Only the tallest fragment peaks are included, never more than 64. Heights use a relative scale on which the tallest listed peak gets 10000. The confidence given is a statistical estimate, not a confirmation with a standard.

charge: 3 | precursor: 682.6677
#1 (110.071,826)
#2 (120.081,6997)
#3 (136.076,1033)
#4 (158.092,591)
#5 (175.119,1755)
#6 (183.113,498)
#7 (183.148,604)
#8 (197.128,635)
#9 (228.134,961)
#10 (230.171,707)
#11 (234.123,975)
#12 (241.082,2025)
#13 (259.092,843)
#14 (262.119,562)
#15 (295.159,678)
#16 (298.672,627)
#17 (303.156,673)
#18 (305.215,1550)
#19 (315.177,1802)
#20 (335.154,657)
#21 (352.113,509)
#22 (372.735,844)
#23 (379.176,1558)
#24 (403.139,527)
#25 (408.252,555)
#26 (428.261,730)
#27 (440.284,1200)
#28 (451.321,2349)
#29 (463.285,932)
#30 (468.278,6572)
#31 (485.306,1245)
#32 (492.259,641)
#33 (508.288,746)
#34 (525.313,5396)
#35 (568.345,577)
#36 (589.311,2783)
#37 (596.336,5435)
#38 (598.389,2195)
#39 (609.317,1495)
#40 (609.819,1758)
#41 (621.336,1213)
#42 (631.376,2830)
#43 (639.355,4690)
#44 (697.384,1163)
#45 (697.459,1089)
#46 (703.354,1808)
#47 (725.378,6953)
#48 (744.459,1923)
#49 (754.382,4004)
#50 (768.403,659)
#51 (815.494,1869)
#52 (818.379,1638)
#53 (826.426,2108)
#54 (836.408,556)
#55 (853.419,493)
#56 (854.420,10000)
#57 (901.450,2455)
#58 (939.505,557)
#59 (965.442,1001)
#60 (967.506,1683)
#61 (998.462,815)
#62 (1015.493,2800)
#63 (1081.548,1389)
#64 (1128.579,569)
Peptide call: (tmtpro)-YQEELNFDNPLGM(ox)R, probability 0.99
Molecular formula: C83[13C]7H137N21[15N]2O29S
Calculated monoisotopic mass: 2044.9849 Da
Error: -1.8 ppm
Explained intensity: 75%
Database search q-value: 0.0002
Species: Homo sapiens
Order not fixed by the main ion series: G12-M13
Interpreted peaks: 854.420 b4+ | 120.081 immonium F | 725.378 b3+ | 468.278 b1+ | 596.336 b2+ | 525.313 y5-CH4SO+ | 639.355 y6-CH4SO+ | 754.382 y7-CH4SO+ | 1015.493 y9-CH4SO+ | 589.311 y5+ | 901.450 y8-CH4SO+ | 826.426 a4+ | 241.082 internal-EE-H2O | 703.354 y6+ | 315.177 y3-CH4SO+ | 175.119 y1+ | 967.506 b5+ | 818.379 y7+ | 379.176 y3+ | 305.215 whole tag | 1081.548 b6+ | 440.284 a1+ | 697.384 a3+ | 136.076 immonium Y | 965.442 y8+ | 234.123 internal-NF-CO | 228.134 internal-LN | 259.092 internal-EE | 428.261 y4-CH4SO+ | 295.159 y5++ | 492.259 y4+ | 158.092 y1-NH3+ | 568.345 a2+ | 1128.579 y10-CH4SO+ | 262.119 internal-NF | 939.505 a5+ | 836.408 b4-H2O+

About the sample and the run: The sample originates from Homo sapiens. Experimental condition: material: cells. The protease here was trypsin. Acquired with HCD fragmentation.